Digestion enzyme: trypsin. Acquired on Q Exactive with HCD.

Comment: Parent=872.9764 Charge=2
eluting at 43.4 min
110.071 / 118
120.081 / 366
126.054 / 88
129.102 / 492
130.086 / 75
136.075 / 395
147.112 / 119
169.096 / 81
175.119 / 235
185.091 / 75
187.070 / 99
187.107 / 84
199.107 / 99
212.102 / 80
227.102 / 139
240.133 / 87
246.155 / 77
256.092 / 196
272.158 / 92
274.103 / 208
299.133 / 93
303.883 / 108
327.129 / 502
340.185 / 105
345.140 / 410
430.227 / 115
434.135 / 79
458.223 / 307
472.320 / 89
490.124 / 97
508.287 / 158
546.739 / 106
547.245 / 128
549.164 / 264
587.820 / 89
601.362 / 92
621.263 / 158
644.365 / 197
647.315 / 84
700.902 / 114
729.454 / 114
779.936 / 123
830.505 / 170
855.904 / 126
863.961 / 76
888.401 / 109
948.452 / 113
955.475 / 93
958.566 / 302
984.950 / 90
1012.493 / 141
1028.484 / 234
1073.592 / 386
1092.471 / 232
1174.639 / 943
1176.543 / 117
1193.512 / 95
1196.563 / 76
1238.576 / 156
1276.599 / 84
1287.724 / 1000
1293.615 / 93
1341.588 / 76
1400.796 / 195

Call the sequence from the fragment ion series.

The precursor m/z of 872.9764 at charge 2+ translates to a neutral mass of 1743.938 Da.

y ions read from the C-terminal end; the starting point is water plus a proton (19.018):
y1 175.119: +156.101 = R
y2 246.155: +71.036 = A
y4 472.320: +226.165 = possibly L/I + L/I
y5 601.362: +129.042 = E
y6 729.454: +128.092 = K
y7 830.505: +101.051 = T
y8 958.566: +128.061 = Q
y9 1073.592: +115.026 = D
y10 1174.639: +101.047 = T
y11 1287.724: +113.085 = L/I
y12 1400.796: +113.072 = L/I
Last y ion to MH+: 344.15 = a stretch of undetermined residues

Reading from the N-terminal end, the b series starts at a proton (1.007):
b 187.070: +186.063 = a gap that could be W, or A + D, or E + G
b 274.103: +87.033 = S
b 345.140: +71.037 = A
b 458.223: +113.083 = L/I

Together the steps give <186.063>SALLTDQTKE<226.165>AR, with each open stretch written as its mass. Leu and Ile weigh the same, so both are written L.

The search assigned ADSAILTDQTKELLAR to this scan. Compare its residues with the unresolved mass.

The gap of 186.063 is AD, calculated 186.064.
The gap of 226.165 is LL, calculated 226.168.
Whole peptide: calculated 1743.937 Da, measured 1743.938.

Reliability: very high
Identified fragments: y1 175.119 | y2 246.155 | y4 472.320 | y5 601.362 | y6 729.454 | y7 830.505 | y8 958.566 | y9 1073.592 | y10 1174.639 | y10++ 587.820 | y11 1287.724 | y11++ 644.365 | y12 1400.796 | y12++ 700.902 | y14++ 779.936 | b2 187.070 | b3 274.103 | b4 345.140 | b5 458.223 | b3-H2O 256.092 | b4-H2O 327.129 | a5 430.227 | parent-H2O++ 863.961 | internal-SAI 272.158